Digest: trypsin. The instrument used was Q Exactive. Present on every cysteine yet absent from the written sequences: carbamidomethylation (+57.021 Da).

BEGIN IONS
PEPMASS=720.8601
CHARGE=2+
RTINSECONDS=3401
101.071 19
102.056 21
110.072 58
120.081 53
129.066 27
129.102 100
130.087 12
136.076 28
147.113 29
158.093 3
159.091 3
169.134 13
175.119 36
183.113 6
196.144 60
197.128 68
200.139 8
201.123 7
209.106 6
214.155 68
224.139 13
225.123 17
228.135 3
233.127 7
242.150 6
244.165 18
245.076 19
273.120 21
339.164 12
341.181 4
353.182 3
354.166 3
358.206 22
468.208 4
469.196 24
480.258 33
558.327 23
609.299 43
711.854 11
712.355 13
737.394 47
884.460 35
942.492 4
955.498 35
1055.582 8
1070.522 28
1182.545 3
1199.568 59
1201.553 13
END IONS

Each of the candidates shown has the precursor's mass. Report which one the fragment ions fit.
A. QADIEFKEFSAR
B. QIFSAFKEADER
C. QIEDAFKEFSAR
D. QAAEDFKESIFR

Answer: C, QIEDAFKEFSAR.

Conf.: secure
Peak annotations:
175.119 y(1)
480.258 y(4)
609.299 y(5)
737.394 y(6)
884.460 y(7)
955.498 y(8)
1070.522 y(9)
1199.568 y(10)
242.150 b(2)
158.093 y(1)-NH3
1182.545 y(10)-NH3
224.139 b(2)-H2O
225.123 b(2)-NH3
353.182 b(3)-H2O
354.166 b(3)-NH3
468.208 b(4)-H2O
469.196 b(4)-NH3
101.071 a(1)
214.155 a(2)
711.854 prec-H2O^2+
245.076 int(ED)
102.056 Imm-E
120.081 Imm-F
712.355 prec-H2O^2+ M+1